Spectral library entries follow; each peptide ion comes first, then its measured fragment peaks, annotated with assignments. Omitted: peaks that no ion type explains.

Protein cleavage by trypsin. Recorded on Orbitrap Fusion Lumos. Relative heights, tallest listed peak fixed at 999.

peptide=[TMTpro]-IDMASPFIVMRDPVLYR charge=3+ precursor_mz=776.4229
mz 136.07 intensity 22 = immonium Y
mz 175.12 intensity 153 = y1
mz 217.13 intensity 23 = int. PF-28
mz 245.13 intensity 27 = int. PF
mz 305.21 intensity 31 = intact tag
mz 310.21 intensity 22 = int. PVL
mz 321.15 intensity 43 = y2-17
mz 338.18 intensity 32 = y2
mz 358.21 intensity 25 = int. PFI
mz 390.30 intensity 31 = a1
mz 418.30 intensity 64 = b1
mz 434.24 intensity 28 = y3-17
mz 451.27 intensity 16 = y3
mz 533.32 intensity 98 = b2
mz 630.36 intensity 35 = y5-17
mz 647.38 intensity 999 = y5
mz 664.36 intensity 55 = b3
mz 735.40 intensity 62 = b4
mz 753.42 intensity 25 = y12(2+)
mz 762.41 intensity 33 = y6
mz 783.43 intensity 21 = b11(2+)
mz 804.42 intensity 63 = b5-18
mz 822.43 intensity 116 = b5
mz 840.94 intensity 188 = b12(2+)
mz 841.44 intensity 224 = b12(2+)+i
mz 897.97 intensity 136 = y15(2+)
mz 898.47 intensity 232 = y15(2+)+i
mz 939.00 intensity 40 = b14(2+)
mz 939.50 intensity 68 = b14(2+)+i
mz 955.49 intensity 31 = y16(2+)
mz 995.54 intensity 35 = b15(2+)
mz 996.04 intensity 56 = b15(2+)+i
mz 1032.53 intensity 60 = y8-17
mz 1131.59 intensity 64 = y9-17
mz 1179.63 intensity 16 = b8
mz 1244.68 intensity 27 = y10-17
mz 1488.80 intensity 43 = y12-17
mz 1489.79 intensity 43 = y12-17+i
mz 1575.83 intensity 26 = y13-17
Conf.: 99%

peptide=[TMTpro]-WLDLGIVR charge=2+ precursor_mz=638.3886
mz 175.12 intensity 184 = y1
mz 257.16 intensity 88 = y2-17
mz 305.21 intensity 59 = intact tag
mz 444.29 intensity 49 = y4
mz 463.30 intensity 30 = a1
mz 491.29 intensity 69 = b1
mz 540.35 intensity 26 = y5-17
mz 557.38 intensity 999 = y5
mz 604.38 intensity 62 = b2
mz 672.40 intensity 53 = y6
mz 719.40 intensity 322 = b3
mz 785.49 intensity 60 = y7
mz 832.48 intensity 48 = b4
mz 889.51 intensity 309 = b5
mz 974.60 intensity 30 = a6
mz 1002.59 intensity 63 = b6
Conf.: 99%

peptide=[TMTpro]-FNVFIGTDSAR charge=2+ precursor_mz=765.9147
mz 175.12 intensity 353 = y1
mz 305.21 intensity 219 = intact tag
mz 316.16 intensity 137 = y3-17
mz 333.19 intensity 999 = y3
mz 424.29 intensity 74 = a1
mz 448.22 intensity 90 = y4
mz 452.28 intensity 214 = b1
mz 566.33 intensity 352 = b2
mz 606.28 intensity 228 = y6
mz 637.40 intensity 182 = a3
mz 665.39 intensity 445 = b3
mz 757.40 intensity 146 = precursor-17(2+)
mz 812.46 intensity 426 = b4
mz 866.43 intensity 204 = y8
mz 908.52 intensity 74 = b5-17
mz 909.52 intensity 74 = b5-17+i
mz 925.55 intensity 205 = b5
mz 965.50 intensity 134 = y9
mz 1079.55 intensity 387 = y10
mz 1198.64 intensity 95 = b8
Conf.: 99%

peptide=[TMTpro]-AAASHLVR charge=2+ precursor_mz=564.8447
mz 110.07 intensity 218 = immonium H
mz 175.12 intensity 521 = y1
mz 257.16 intensity 36 = y2-17
mz 274.19 intensity 86 = y2
mz 305.22 intensity 50 = intact tag
mz 338.18 intensity 72 = int. SHL
mz 348.26 intensity 69 = a1
mz 362.71 intensity 214 = b5-18(2+)
mz 370.25 intensity 49 = y3-17
mz 371.71 intensity 999 = b5(2+)
mz 376.25 intensity 216 = b1
mz 387.27 intensity 98 = y3
mz 409.22 intensity 45 = int. ASHL
mz 428.25 intensity 404 = b6(2+)
mz 437.25 intensity 60 = int. SHLV
mz 447.29 intensity 113 = b2
mz 477.79 intensity 158 = b7(2+)
mz 507.30 intensity 99 = y4-17
mz 518.33 intensity 185 = b3
mz 524.33 intensity 106 = y4
mz 555.84 intensity 116 = precursor-18(2+)
mz 556.33 intensity 310 = precursor-17(2+)
mz 587.35 intensity 135 = b4-18
mz 605.36 intensity 604 = b4
mz 611.36 intensity 104 = y5
mz 665.38 intensity 39 = y6-17
mz 682.40 intensity 101 = y6
mz 714.42 intensity 101 = a5
mz 724.41 intensity 65 = b5-18
mz 742.42 intensity 306 = b5
mz 753.44 intensity 285 = y7
mz 827.51 intensity 33 = a6
mz 855.50 intensity 239 = b6
Conf.: 99%